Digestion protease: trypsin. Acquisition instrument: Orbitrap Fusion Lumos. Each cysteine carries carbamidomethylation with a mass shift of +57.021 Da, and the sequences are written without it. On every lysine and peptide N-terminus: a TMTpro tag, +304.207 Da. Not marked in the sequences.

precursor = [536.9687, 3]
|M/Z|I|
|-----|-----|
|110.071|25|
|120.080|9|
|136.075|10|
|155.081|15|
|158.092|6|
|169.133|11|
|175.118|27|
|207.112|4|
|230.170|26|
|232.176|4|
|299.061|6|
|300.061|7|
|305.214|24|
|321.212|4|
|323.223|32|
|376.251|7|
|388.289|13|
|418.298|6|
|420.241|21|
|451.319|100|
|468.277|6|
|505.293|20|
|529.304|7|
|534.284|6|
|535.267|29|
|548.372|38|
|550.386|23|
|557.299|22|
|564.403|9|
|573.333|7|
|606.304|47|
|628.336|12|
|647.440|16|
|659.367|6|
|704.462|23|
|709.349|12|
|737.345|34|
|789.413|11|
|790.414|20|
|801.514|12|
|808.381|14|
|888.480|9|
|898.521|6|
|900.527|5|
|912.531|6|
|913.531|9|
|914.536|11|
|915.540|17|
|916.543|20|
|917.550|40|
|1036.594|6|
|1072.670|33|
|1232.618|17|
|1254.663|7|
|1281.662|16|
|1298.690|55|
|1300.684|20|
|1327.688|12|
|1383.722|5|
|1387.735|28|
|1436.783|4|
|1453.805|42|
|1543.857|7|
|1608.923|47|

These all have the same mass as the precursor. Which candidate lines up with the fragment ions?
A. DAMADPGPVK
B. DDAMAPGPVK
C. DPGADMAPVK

Option B, DDAMAPGPVK.

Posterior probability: 0.99
Matched peaks: 451.319 -> y1, 606.304 -> b3, 737.345 -> b4, 535.267 -> b2, 305.214 -> tag ion, 704.462 -> y4, 550.386 -> y2, 420.241 -> b1, 647.440 -> y3, 808.381 -> b5, 709.349 -> a4, 801.514 -> y5, 529.304 -> y8-NH3 2+